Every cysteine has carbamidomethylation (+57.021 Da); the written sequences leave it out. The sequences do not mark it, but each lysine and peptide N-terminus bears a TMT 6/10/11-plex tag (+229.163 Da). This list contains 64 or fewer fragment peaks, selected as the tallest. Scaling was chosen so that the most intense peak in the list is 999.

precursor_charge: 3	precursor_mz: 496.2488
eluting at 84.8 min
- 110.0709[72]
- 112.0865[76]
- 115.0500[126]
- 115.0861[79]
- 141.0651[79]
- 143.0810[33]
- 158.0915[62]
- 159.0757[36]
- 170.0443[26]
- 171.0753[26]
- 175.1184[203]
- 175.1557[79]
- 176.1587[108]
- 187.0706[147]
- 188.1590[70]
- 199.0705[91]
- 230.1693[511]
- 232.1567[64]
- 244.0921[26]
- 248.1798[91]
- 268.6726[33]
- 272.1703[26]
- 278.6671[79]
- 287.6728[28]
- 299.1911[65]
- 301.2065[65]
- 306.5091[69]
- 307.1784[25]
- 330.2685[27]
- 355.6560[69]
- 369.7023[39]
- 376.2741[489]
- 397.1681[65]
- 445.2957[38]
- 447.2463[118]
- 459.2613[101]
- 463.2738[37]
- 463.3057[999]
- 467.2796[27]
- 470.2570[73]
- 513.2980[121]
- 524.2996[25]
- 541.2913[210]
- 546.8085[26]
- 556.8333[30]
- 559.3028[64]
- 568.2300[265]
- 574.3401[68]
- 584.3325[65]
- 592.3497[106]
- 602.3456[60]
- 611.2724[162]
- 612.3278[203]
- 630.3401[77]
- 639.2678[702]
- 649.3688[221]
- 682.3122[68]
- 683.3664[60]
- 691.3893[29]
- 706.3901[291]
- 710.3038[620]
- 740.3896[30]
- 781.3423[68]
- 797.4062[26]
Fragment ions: 376.2741 y1 +K, 463.3057 y2 +S, 232.1567 y2++, 592.3497 y3 +E, 649.3688 y4 +G, 706.3901 y5 +G, 397.1681 b1 +S(ph), 568.2300 b4 +GGG, 639.2678 b5 +A, 710.3038 b6 +A, 781.3423 b7 +A, 445.2957 y2-H2O, 574.3401 y3-H2O, 287.6728 y3-H2O++, 470.2570 b4-H3PO4, 541.2913 b5-H3PO4, 612.3278 b6-H3PO4, 683.3664 b7-H3PO4, 740.3896 b8-H3PO4, 797.4062 b9-H3PO4, 611.2724 a5, 682.3122 a6, 115.0500 internal GG, 115.0861 internal AA-CO, 143.0810 internal AA, 159.0757 internal GE-CO, 187.0706 internal GE, 244.0921 internal GGE, 230.1693 tag ion
Putative IDs:
* S(ph)GGGAAAGGESK | very strong
Theoretical neutral mass: 1485.7230 Da
Precursor mass error: +1.0 ppm
Backbone bonds with an ion: 9 of 11
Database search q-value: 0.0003
Protein: proline--tRNA ligase (CHLRE_10g429100v5, A0A2K3D9Q8)
Residues: 46-57

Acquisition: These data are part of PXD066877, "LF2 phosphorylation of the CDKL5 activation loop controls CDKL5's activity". This one is from Chlamydomonas reinhardtii. The sample: method: TMT 6-plex, Q Exactive Plus. The digest was prepared with trypsin. Ion dissociation was performed by HCD.